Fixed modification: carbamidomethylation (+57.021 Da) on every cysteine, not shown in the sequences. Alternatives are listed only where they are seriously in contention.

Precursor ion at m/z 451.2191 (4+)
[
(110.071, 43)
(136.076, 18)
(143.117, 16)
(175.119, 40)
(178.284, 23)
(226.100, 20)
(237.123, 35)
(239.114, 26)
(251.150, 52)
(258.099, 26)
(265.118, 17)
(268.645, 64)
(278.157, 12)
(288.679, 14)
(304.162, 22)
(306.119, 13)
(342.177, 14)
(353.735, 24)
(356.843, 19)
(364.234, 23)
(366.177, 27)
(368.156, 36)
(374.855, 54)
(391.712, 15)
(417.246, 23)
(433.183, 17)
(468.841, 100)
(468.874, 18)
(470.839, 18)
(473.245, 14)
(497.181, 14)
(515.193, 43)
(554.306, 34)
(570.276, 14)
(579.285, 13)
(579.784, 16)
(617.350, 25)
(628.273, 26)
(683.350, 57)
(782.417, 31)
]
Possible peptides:
#1 HTEM[Oxidation]IQTYVEHIER - 0.99
Calculated monoisotopic mass: 1800.8465 Da; Cleavages seen: 11 of 13; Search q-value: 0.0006; Protein match: C-Jun-amino-terminal kinase-interacting protein 3 (MAPK8IP3, Q9UPT6); Stretches of unproven order: H1-T2, Q6-T7
What each peak is: 110.071 is Imm-H | 136.076 is Imm-Y | 175.119 is y1 | 237.123 is internal-TY-CO | 239.114 is b2 | 251.150 is internal-HI | 258.099 is b4++ | 265.118 is internal-TY | 304.162 is y2 | 342.177 is y5++ | 366.177 is internal-VEH | 368.156 is b3 | 391.712 is y6++ | 417.246 is y3 | 473.245 is y7++ | 497.181 is b4-H2O | 515.193 is b4 | 554.306 is y4 | 579.285 is y9-NH3++ | 579.784 is y9-NH3++ isotope | 628.273 is b5 | 683.350 is y5 | 782.417 is y6

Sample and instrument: The sample under study is from Homo sapiens. Recorded for this sample: run type: fraction series; material: purified dynactin complex from brain; treatment: BS3 crosslinking; dose: 1.5 mM BS3; time: 2 hours crosslinking at 4 °C; extract: strong cation exchange crosslink enrichment; fraction: SCX fractions 22-23. Proteins were digested with trypsin. Instrument used: Orbitrap Fusion Lumos.